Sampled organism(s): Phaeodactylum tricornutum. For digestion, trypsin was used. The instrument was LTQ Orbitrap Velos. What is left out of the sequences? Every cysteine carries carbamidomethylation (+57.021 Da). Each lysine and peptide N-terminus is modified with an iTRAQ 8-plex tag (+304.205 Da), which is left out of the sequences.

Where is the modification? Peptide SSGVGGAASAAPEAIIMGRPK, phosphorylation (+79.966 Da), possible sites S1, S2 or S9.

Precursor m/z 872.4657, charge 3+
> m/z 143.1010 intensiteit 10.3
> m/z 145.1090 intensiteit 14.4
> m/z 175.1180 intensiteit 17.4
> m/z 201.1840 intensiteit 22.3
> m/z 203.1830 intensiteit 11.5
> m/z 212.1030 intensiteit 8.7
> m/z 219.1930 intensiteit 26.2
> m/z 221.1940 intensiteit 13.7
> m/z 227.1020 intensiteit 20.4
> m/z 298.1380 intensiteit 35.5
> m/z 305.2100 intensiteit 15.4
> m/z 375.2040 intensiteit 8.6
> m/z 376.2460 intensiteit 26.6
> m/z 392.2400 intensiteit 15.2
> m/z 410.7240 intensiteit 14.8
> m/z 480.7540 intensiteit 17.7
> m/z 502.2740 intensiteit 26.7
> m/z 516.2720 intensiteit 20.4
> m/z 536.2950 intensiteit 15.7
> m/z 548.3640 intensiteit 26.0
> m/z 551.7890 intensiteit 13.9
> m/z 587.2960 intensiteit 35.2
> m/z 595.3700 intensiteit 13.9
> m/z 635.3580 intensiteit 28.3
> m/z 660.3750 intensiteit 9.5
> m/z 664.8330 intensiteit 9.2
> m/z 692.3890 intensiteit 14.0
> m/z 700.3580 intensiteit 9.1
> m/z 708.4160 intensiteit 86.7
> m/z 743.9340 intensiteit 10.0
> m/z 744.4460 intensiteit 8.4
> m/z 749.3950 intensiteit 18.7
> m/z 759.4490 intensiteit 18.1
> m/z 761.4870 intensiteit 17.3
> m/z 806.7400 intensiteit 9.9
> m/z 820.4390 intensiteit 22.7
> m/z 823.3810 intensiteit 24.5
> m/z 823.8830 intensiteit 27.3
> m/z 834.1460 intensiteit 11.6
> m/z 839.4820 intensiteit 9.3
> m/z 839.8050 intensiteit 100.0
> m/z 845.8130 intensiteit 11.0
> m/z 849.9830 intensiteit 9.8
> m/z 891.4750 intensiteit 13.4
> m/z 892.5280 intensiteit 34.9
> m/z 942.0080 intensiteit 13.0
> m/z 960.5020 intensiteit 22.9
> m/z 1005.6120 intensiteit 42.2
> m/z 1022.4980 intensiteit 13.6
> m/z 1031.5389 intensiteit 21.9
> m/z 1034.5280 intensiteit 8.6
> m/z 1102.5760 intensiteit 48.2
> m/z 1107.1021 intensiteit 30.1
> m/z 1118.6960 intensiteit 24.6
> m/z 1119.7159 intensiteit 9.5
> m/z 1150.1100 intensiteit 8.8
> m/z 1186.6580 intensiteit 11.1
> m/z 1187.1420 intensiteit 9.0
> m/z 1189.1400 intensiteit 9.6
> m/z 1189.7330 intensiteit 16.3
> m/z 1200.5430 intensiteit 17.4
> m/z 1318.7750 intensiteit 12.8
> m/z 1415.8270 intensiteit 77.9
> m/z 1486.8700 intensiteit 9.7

The observation of b4 at 635.3580, b6 at 749.3950 and b7 at 820.4390 is consistent with S9 and inconsistent with S2. A fit to b4 at 635.3580, b6 at 749.3950 and b7 at 820.4390 is obtained with S9 and not with S1. The answer is S9, corresponding to SSGVGGAAS(+79.97)AAPEAIIMGRPK.

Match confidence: 99%
Fragment ions:
  548.3640 y2
  761.4870 y4
  892.5280 y5
  1005.6120 y6
  1118.6960 y7
  1189.7330 y8
  595.3700 y8++
  1318.7750 y9
  1415.8270 y10
  708.4160 y10++
  1486.8700 y11
  743.9340 y11++
  392.2400 b1
  536.2950 b3
  635.3580 b4
  692.3890 b5
  749.3950 b6
  820.4390 b7
  891.4750 b8
  1200.5430 b11
  960.5020 b9-H3PO4
  1031.5389 b10-H3PO4
  1102.5760 b11-H3PO4
  839.8050 p-H3PO4+++
  227.1020 internal PE
  298.1380 internal APE
  305.2100 whole tag